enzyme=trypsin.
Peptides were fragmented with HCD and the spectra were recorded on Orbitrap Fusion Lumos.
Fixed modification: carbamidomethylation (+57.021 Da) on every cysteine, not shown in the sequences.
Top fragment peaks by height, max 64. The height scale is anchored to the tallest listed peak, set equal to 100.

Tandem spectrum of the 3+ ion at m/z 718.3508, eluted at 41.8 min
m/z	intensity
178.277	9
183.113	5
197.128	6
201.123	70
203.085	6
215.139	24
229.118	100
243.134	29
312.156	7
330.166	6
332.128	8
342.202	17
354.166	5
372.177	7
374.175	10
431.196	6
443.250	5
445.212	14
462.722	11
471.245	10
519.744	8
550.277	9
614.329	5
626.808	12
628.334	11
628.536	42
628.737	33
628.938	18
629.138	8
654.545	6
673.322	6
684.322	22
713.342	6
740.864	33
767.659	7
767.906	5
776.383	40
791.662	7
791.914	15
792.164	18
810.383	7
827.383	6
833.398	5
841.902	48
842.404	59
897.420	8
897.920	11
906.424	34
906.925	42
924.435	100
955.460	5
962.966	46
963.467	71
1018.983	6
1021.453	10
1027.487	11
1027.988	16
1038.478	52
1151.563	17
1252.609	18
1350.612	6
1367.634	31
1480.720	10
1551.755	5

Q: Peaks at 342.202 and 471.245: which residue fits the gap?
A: With a residue mass of 129.043, glutamate (E) matches the gap of 129.043.

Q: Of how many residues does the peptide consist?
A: 18 residues.

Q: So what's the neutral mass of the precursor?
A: The expression (m/z − 1.00728) × 3 evaluates to 2152.031 Da.

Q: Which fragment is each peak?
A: 197.128 -> int TL-H2O; 201.123 -> a2; 203.085 -> int MA; 215.139 -> int TL; 229.118 -> b2; 243.134 -> int EL; 312.156 -> int IDT-H2O; 330.166 -> int IDT; 332.128 -> int EMA; 342.202 -> b3; 354.166 -> int ELE-H2O; 372.177 -> int ELE; 374.175 -> int LEM; 431.196 -> int MAID; 443.250 -> a4; 445.212 -> int LEMA; 462.722 -> y7++; 471.245 -> b4; 519.744 -> y8++; 550.277 -> y4; 626.808 -> y10++; 673.322 -> b6; 684.322 -> y11++; 713.342 -> y5; 740.864 -> y12++; 776.383 -> y13++; 827.383 -> y6; 841.902 -> y14++; 842.404 -> y14++ 13C; 897.420 -> y15-H2O++; 897.920 -> y15-NH3++; 906.424 -> y15++; 906.925 -> y15++ 13C; 924.435 -> y7; 962.966 -> y16++; 963.467 -> y16++ 13C; 1018.983 -> y17-NH3++; 1021.453 -> y8-NH3; 1027.487 -> y17++; 1027.988 -> y17++ 13C; 1038.478 -> y8; 1151.563 -> y9; 1252.609 -> y10; 1350.612 -> y11-NH3; 1367.634 -> y11; 1480.720 -> y12; 1551.755 -> y13

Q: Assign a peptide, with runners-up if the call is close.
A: VELEMAIDTLNPNYCRSK 0.99

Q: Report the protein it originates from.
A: DNA-directed RNA polymerase III subunit RPC5 (POLR3E, Q9NVU0, Homo sapiens), residues 56 to 73 (other genes whose proteins hold it: 1).

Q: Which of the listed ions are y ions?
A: y4, y5, y6, y7, y8, y9, y10, y11, y12, y13, y14, y15, y16 and y17.